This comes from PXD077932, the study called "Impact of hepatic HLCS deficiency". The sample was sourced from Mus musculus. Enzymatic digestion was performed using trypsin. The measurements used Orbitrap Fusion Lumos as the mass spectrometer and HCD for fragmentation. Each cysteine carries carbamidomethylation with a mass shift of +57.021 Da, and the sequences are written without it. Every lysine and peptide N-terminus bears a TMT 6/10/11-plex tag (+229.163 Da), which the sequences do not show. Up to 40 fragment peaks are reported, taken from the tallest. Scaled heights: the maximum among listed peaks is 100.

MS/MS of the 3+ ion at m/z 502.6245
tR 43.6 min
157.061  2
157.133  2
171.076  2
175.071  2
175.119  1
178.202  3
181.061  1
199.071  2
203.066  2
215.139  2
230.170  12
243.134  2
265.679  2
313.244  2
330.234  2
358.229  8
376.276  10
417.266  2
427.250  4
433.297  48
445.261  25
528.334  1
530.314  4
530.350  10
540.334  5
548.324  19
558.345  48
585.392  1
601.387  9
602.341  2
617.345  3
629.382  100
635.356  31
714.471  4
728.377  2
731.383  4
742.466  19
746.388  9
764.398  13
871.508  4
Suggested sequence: QSLAIESDGK (prob. 0.99)
Theoretical neutral mass: 1504.8503 Da; Mass error: +0.9 ppm; Share of listed intensity explained: 94%; Bond coverage: 9 of 9; Species: Mus musculus; Order not shown by the fragments: none
Peak identities: 175.07 is internal SD-CO, 203.07 is internal SD, 215.14 is internal IE-CO, 230.17 is tag ion, 243.13 is internal IE, 330.23 is a1, 358.23 is b1, 376.28 is y1, 417.27 is a2, 427.25 is b2-H2O, 433.30 is y2, 445.26 is b2, 530.31 is y3-H2O, 530.35 is a3, 540.33 is b3-H2O, 548.32 is y3, 558.35 is b3, 601.39 is a4, 617.35 is y4-H2O, 629.38 is b4, 635.36 is y4, 714.47 is a5, 742.47 is b5, 746.39 is y5-H2O, 764.40 is y5, 871.51 is b6